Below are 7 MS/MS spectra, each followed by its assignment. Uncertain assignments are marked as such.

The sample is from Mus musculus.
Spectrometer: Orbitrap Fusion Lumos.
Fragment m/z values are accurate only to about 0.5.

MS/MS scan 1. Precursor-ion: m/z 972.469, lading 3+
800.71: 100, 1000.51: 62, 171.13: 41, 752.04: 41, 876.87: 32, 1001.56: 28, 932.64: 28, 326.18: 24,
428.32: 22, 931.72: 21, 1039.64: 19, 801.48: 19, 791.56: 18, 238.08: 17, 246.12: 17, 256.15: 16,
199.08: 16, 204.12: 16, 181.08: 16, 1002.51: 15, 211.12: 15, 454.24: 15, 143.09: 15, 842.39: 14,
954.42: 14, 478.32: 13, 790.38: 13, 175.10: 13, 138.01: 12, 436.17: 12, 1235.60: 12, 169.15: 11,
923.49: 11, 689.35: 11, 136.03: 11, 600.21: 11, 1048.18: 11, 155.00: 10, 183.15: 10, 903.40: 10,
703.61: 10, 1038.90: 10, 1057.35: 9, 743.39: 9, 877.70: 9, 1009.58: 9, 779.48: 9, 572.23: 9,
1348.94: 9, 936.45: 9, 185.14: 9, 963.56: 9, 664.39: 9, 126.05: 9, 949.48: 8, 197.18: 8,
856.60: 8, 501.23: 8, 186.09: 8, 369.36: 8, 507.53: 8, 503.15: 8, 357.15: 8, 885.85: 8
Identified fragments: no assignments
Possible identities: none found
Neutral mass: 2914.385 Da

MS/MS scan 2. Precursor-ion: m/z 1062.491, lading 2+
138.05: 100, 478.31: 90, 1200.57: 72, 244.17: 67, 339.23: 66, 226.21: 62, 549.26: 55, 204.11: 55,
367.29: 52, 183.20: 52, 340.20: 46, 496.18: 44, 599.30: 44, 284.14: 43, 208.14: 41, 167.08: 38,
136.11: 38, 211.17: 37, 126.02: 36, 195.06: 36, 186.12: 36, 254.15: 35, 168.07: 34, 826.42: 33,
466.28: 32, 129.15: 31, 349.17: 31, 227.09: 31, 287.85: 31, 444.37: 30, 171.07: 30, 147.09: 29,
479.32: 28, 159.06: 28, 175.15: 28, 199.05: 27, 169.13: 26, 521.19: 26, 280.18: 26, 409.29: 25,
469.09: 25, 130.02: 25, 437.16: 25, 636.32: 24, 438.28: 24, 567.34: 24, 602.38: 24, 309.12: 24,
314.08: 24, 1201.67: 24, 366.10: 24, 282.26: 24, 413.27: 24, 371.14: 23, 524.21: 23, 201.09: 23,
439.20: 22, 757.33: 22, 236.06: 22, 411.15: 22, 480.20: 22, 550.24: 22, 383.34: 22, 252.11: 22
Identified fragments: no assignments
Possible identities: unidentified
Neutral mass: 2122.967 Da

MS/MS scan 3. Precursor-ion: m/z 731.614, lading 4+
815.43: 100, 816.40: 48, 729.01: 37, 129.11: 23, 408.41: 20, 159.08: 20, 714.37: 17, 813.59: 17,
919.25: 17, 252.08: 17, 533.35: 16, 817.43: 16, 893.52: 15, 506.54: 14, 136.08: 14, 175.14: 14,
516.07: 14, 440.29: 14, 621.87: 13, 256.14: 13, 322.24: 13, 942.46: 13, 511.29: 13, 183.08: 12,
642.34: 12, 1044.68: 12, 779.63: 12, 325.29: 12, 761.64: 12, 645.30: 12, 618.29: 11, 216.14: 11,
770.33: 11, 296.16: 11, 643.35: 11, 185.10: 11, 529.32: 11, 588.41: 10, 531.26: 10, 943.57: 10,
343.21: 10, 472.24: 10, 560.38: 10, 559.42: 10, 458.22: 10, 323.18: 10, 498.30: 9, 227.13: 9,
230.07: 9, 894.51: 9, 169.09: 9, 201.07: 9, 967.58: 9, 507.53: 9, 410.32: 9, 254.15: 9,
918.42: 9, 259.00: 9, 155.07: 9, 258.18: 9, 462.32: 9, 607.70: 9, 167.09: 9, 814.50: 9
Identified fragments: y1+ = 175.14 | y5+ = 533.35 | y9+ = 815.43 | y9++ = 408.41 | y10+ = 943.57 | y13++ = 621.87 | y19++ = 919.25 | y20++ = 967.58 | y22++ = 1044.68 | b2+ = 201.07 | b6+ = 642.34 | b9+ = 893.52 | y18-H3PO4++ = 813.59 | y10++ or a4+ = 472.24 | y23+++ or y24-H3PO4+++ = 729.01 | Imm-W = 159.08 | y9+ iso1 = 816.40 | b9+ iso1 = 894.51
Possible identities:
* LSLWAAPPGPPLSGGLS[+79.9663]PDSKPGGAPSSSR 90%
* LSLWAAPPGPPLS[+79.9663]GGLSPDSKPGGAPSSSR 10%
The doubt is over which residue is modified.
Formula: C126H200N35O43P | Theoretical neutral mass: 2922.4277 Da | Bond coverage: 11 of 29 | Neutral mass: 2922.427 Da

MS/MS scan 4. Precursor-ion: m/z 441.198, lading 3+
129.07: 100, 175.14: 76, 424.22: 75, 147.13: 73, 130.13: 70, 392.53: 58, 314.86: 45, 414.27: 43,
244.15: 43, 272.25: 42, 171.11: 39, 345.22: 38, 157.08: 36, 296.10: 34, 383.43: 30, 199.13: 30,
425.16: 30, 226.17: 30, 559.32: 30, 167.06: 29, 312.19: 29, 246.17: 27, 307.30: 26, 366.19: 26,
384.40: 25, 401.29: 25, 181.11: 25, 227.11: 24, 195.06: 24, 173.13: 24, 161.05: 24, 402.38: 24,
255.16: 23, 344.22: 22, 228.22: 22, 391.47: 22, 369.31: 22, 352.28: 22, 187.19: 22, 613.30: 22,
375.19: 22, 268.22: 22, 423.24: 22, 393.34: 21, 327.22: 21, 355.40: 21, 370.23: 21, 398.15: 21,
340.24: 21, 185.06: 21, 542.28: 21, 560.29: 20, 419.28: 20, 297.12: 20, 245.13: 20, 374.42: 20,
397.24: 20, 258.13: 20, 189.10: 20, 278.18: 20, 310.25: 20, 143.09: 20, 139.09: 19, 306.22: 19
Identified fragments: y1+ = 147.13 | y3+ = 345.22 | b2+ = 189.10 | y1-H2O+ = 129.07 | y4-H3PO4+ = 414.27 | a2+ = 161.05
Possible identities:
* TSTPTGHGAS[+79.9663]PTK 55%
* TST[+79.9663]PTGHGASPTK 20%
* TS[+79.9663]TPTGHGASPTK 10%
* TSTPT[+79.9663]GHGASPTK 10%
The doubt is over which residue is modified.
Neutral mass: 1320.572 Da

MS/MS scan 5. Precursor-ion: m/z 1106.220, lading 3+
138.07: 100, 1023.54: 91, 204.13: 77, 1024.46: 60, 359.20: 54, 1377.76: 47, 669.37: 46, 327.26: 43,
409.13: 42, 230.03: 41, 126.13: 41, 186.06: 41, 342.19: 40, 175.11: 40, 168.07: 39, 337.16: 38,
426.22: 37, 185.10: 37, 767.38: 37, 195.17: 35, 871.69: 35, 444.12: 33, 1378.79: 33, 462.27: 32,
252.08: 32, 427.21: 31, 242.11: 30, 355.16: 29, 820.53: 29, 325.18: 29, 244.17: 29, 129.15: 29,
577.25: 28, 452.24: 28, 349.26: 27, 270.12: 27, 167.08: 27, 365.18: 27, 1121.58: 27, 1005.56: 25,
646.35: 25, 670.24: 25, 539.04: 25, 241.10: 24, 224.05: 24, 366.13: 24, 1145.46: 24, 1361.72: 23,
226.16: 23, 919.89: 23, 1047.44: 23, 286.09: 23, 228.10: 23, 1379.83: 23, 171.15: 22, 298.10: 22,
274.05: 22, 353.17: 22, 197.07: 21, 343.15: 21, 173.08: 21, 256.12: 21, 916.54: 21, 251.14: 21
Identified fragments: no assignments
Possible identities: no peptide assigned
Neutral mass: 3315.638 Da

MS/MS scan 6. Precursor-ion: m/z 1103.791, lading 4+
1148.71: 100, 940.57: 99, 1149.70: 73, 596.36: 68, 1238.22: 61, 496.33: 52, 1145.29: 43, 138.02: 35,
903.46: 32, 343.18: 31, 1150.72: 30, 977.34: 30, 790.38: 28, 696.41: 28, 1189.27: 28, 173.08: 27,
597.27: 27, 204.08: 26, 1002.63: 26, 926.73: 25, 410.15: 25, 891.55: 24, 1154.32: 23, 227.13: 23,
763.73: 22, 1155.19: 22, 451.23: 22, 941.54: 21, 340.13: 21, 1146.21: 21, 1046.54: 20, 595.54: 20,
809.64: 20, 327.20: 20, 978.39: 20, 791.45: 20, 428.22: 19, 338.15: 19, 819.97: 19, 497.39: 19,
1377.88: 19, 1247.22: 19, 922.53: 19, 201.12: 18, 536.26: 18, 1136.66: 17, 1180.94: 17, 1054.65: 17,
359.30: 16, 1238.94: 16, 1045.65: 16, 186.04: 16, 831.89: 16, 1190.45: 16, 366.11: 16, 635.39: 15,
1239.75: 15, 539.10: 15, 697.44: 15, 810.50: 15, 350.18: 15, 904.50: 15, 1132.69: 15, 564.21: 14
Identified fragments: y3+ = 359.30 | y4+ = 496.33 | y5+ = 595.54 | y6+ = 696.41 | y7+ = 809.64 | y8+ = 922.53 | y10+ = 1148.71 | y12+ = 1377.88 | b3+ = 343.18 | b9+ = 977.34 | b18++ = 940.57 | b24++ = 1247.22 | b24+++ = 831.89 | b6-H3PO4+ = 596.36 | b18-H3PO4++ = 891.55 | b21-H3PO4++ = 1054.65 | b24-H2O++ = 1238.22 | b22++ or b23-H3PO4++ = 1154.32 | y4+ iso1 = 497.39 | b6-H3PO4+ iso1 = 597.27 | y6+ iso1 = 697.44 | b9+ iso1 = 978.39 | y10+ iso1 = 1149.70
Possible identities:
* DARPSS[+79.9663]PADVASNSSHGYPNDTVSLASSIATQPELITVHIVK 70%
* DARPS[+79.9663]SPADVASNSSHGYPNDTVSLASSIATQPELITVHIVK 20%
The doubt is over which residue is modified.
Neutral mass: 4411.135 Da

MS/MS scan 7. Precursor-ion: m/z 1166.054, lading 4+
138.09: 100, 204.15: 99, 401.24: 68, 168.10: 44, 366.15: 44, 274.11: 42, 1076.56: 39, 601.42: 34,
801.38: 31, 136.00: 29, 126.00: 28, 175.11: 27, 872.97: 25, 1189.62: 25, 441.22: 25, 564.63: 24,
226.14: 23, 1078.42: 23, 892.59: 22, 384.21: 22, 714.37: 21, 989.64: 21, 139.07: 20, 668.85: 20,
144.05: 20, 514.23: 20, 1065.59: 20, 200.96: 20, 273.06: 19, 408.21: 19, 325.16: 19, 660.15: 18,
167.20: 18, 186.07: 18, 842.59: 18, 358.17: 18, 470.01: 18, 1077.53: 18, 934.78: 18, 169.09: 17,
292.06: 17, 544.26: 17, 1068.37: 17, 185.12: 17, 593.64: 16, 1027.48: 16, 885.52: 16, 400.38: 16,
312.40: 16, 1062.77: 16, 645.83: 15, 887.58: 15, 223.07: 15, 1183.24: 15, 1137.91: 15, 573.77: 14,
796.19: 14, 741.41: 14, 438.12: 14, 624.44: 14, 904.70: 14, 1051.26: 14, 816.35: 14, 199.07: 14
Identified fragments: no assignments
Possible identities: no peptide assigned
Neutral mass: 4660.187 Da